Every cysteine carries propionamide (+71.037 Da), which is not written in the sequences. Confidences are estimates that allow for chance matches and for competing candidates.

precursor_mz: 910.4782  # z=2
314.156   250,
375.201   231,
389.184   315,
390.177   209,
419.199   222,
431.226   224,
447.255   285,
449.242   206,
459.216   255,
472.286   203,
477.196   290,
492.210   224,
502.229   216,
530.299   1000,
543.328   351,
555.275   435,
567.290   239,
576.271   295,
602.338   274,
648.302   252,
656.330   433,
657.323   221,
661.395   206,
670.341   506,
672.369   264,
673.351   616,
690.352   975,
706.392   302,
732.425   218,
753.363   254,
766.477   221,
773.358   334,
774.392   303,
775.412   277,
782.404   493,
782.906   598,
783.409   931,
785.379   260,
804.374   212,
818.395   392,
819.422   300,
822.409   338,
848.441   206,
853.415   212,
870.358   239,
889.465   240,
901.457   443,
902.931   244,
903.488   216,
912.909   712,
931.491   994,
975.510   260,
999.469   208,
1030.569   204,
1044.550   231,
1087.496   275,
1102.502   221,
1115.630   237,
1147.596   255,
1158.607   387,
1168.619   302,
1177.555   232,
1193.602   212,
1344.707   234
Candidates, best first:
1) QFVCINILEDTQAVR (confidence 0.90)
Molecular formula: C79H130N22O25S
Precursor mass error: +6.6 ppm
Matched intensity: 14%
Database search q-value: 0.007
Protein match: WD repeat-containing protein 47 (WDR47, O94967)
Position in protein: 596-610
Species: Homo sapiens
Neutral mass: 1818.942 Da
Ions assigned:
y8 931.491
precursor-18^2 901.457
y7 818.395
y10 1158.607
b7 889.465
b3 375.201
y9 1044.550

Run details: Organism of origin: Homo sapiens. Experimental condition: material: cerebral cortex; clinical group: chronic traumatic encephalopathy; extract: sarkosyl-insoluble fraction. Digestion: trypsin. Acquisition instrument: timsTOF Pro.